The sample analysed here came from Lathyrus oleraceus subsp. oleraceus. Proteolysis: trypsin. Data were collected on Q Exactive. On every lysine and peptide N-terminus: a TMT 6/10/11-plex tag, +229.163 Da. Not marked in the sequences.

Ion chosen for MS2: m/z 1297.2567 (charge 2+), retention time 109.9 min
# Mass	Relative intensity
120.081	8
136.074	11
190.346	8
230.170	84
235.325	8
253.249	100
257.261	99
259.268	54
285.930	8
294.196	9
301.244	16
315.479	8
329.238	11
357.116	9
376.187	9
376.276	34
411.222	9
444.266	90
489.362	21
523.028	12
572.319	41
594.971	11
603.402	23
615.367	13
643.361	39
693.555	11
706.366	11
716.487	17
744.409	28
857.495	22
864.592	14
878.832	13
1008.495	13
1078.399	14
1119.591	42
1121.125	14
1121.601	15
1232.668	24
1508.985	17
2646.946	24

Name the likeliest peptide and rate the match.
VDQATLFDLILAANYLNIK
Assignment confidence: secure, 99%
Close rivals: -

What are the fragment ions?
120.081  immonium F
136.074  immonium Y
230.170  intact tag
301.244  a(1)
329.238  b(1)
376.187  internal LFD
376.276  y(1)
444.266  b(2)
489.362  y(2)
572.319  b(3)
603.402  y(3)
615.367  a(4)
643.361  b(4)
716.487  y(4)
744.409  b(5)
857.495  b(6)
1119.591  b(8)
1232.668  b(9)

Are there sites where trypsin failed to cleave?
None present.

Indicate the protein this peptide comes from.
SKP1-like protein (KIW84_024450, A0A9D4YHQ6, Pisum sativum), residues 88 to 106.